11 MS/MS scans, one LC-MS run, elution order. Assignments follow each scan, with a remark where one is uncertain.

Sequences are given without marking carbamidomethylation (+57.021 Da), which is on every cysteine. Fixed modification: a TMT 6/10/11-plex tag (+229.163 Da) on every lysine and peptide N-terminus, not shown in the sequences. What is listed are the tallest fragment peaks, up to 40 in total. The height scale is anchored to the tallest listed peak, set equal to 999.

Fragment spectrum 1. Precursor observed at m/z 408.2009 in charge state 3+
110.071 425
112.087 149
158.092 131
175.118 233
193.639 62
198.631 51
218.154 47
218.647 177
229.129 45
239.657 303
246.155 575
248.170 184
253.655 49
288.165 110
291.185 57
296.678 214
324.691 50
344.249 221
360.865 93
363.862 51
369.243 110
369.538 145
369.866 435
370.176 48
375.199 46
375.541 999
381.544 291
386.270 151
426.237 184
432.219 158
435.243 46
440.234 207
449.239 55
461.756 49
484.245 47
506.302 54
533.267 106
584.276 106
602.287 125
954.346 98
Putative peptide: RHS[Phospho]TGEAR
Confidence: 99%
Protein match: methylenetetrahydrofolate reductase (NADH) (CHLRE_10g433600v5, A0A2K3DA10)
Peak labels: precursor-H3PO4(3+) at 375.541, y2 at 246.155, H immonium at 110.071, y1 at 175.118, b3-H3PO4(2+) at 296.678, b6-H3PO4(2+) at 440.234, y4 at 432.219, b1 at 386.270, R-NH3 immonium at 112.087, y1-NH3 at 158.092, y6-H3PO4 at 602.287, y5 at 533.267, b1(2+) at 193.639, b2-NH3 at 506.302, b2-NH3(2+) at 253.655, y7-H3PO4(2+) at 370.176, y3 at 375.199, y2-NH3 at 229.129

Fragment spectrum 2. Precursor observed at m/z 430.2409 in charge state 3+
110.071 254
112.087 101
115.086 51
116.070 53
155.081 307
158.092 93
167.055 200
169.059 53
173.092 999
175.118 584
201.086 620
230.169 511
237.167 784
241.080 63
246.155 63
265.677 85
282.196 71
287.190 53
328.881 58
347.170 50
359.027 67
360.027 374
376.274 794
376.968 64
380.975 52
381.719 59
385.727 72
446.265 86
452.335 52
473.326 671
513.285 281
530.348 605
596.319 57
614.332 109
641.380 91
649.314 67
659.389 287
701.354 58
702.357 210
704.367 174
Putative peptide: GGM[Oxidation]GGPGGPK
Confidence: 40%
Peak labels: y1 at 376.274, y2(2+) at 237.167, y2 at 473.326, y3 at 530.348, tag ion at 230.169, y3(2+) at 265.677, b1 at 287.190

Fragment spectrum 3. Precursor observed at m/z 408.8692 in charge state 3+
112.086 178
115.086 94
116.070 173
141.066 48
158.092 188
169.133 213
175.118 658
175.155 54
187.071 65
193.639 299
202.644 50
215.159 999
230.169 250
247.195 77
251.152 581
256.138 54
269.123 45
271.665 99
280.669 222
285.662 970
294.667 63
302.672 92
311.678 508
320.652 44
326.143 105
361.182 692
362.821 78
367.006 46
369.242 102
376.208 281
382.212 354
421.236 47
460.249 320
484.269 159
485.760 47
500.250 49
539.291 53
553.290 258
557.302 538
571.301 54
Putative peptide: RDS[Phospho]PVGER
Confidence: 95%
Protein match: Uncharacterized protein (CHLRE_17g712000v5, A8JDG6)
Peak labels: b3-H3PO4(2+) at 285.662, y3 at 361.182, y1 at 175.118, b2(2+) at 251.152, y5 at 557.302, y4 at 460.249, b1(2+) at 193.639, precursor-H3PO4(3+) at 376.208, tag ion at 230.169, y1-NH3 at 158.092, R-NH3 immonium at 112.086, b2-NH3 at 484.269, internal GE at 187.071, y5-H2O at 539.291

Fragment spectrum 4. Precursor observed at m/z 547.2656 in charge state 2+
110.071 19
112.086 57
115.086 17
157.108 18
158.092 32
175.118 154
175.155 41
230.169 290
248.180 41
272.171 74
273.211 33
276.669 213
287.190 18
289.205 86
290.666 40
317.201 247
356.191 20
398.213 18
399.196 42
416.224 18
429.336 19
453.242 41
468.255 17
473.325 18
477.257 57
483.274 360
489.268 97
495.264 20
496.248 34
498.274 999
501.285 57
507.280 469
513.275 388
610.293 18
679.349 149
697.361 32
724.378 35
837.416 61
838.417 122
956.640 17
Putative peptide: SPS[Phospho]PPGSR
Confidence: 80%
Peak labels: precursor-H3PO4(2+) at 498.274, y5 at 513.275, b3-H3PO4 at 483.274, tag ion at 230.169, b1 at 317.201, y1 at 175.118, y7-H3PO4 at 679.349, a1 at 289.205, R-NH3 immonium at 112.086, y4-NH3 at 399.196, y5-NH3 at 496.248, y1-NH3 at 158.092, y5-H2O at 495.264, y4 at 416.224, y1-H2O at 157.108, y4-H2O at 398.213

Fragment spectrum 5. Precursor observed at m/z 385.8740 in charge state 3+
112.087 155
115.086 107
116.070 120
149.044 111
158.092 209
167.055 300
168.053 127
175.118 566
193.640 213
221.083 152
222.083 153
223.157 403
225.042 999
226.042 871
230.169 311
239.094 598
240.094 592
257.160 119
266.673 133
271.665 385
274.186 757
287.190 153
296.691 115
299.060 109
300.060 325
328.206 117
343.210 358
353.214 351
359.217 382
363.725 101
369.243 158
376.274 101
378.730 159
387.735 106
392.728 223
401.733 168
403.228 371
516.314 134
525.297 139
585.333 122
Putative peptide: RSS[Phospho]LEVR
Confidence: 85%
Next best: RS[Phospho]SLEVR (10%)
Localization is not certain.
Protein match: Ion transport domain-containing protein (CHLRE_10g444850v5, A0A2K3DAR0)
Peak labels for the leading candidate: y2 at 274.186, y1 at 175.118, b3-H3PO4(2+) at 271.665, y3 at 403.228, precursor-H3PO4(3+) at 353.214, tag ion at 230.169, b5-H3PO4(2+) at 392.728, b1(2+) at 193.640, y1-NH3 at 158.092, R-NH3 immonium at 112.087, y4 at 516.314, y5-H3PO4 at 585.333, y2-NH3 at 257.160, b4-H3PO4(2+) at 328.206

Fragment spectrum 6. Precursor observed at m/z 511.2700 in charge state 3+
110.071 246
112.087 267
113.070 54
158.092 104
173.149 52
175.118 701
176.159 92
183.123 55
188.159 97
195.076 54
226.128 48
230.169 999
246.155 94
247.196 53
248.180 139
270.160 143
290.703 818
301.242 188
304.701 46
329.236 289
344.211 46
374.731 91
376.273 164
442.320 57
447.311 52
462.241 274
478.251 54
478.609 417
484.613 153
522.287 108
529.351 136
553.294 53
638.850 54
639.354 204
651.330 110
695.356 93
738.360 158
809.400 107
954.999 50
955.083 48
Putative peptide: VLS[Phospho]PASEAHRR
Confidence: 85%
Protein match: C-type lectin domain-containing protein (CHLRE_06g309951v5, A0A2K3DRP3)
Peak labels: tag ion at 230.169, y1 at 175.118, precursor-H3PO4(3+) at 478.609, b1 at 329.236, y8(2+) at 462.241, R-NH3 immonium at 112.087, H immonium at 110.071, a1 at 301.242, y6-NH3 at 738.360, y4(2+) at 270.160, y5-NH3 at 651.330, y4-NH3 at 522.287, y7-NH3 at 809.400, y1-NH3 at 158.092, b2 at 442.320, y10-H3PO4(2+) at 553.294, y3-NH3(2+) at 226.128

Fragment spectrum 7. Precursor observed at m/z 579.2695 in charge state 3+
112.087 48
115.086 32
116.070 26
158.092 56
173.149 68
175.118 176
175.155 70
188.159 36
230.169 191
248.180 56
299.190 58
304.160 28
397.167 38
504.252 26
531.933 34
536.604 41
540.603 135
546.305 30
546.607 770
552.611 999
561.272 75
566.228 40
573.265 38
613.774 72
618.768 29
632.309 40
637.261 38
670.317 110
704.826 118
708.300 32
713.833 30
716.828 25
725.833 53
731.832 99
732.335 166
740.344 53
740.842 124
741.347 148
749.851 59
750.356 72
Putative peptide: unidentified

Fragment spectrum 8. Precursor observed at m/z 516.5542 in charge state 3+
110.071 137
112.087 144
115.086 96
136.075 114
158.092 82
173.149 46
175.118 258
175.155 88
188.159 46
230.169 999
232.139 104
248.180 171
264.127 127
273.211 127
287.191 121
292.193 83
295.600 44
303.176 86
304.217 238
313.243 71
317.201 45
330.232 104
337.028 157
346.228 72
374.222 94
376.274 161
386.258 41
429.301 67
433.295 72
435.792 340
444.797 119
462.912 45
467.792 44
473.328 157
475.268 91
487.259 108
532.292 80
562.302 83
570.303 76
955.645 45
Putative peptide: GGSQS[Phospho]APS[Phospho]SPQR
Confidence: 15%
Next best: GGS[Phospho]QSAPS[Phospho]SPQR (5%); GGS[Phospho]QS[Phospho]APSSPQR (5%)
Localization is not certain.
Peak labels for the leading candidate: tag ion at 230.169, y1 at 175.118, R-NH3 immonium at 112.087, b1 at 287.191, y4 at 487.259, y2 at 303.176, y1-NH3 at 158.092

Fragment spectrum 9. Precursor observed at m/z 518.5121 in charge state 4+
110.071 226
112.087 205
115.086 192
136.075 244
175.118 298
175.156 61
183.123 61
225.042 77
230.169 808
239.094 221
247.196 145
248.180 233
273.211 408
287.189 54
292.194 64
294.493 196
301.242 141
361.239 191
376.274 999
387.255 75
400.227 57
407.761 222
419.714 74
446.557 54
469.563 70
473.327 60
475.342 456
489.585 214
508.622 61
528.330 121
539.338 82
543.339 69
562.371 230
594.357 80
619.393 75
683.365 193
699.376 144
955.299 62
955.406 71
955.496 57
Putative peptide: unknown

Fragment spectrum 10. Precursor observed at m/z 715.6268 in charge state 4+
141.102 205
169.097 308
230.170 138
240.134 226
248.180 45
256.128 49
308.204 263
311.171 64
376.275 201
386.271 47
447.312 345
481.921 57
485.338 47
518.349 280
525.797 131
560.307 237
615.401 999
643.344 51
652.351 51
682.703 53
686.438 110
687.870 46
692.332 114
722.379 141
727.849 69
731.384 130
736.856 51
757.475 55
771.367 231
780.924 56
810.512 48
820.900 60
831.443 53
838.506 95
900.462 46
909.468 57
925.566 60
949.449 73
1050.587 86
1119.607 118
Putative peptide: no reliable match

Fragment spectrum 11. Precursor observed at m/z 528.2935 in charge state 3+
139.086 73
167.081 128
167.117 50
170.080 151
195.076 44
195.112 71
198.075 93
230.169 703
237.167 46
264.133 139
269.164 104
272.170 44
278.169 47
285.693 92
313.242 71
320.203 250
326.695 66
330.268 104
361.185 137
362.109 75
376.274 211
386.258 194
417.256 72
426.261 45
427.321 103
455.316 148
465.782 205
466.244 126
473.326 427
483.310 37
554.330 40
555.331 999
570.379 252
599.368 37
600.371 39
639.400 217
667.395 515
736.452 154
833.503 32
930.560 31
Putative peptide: none found

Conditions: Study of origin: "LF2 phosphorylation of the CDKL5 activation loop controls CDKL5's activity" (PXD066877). Species of origin: Chlamydomonas reinhardtii. Flagella proteins separated by SDS-PAGE, in-gel trypsin digestion, TMT 6-plex labelling, high-pH reversed-phase fractionation (8 fractions) or Fe-NTA phosphopeptide enrichment; nanoLC C18 on Q Exactive Plus or Orbitrap Fusion. Experimental condition: method: TMT 6-plex, Q Exactive Plus. Protease for the digest: trypsin. The spectra were recorded with HCD fragmentation.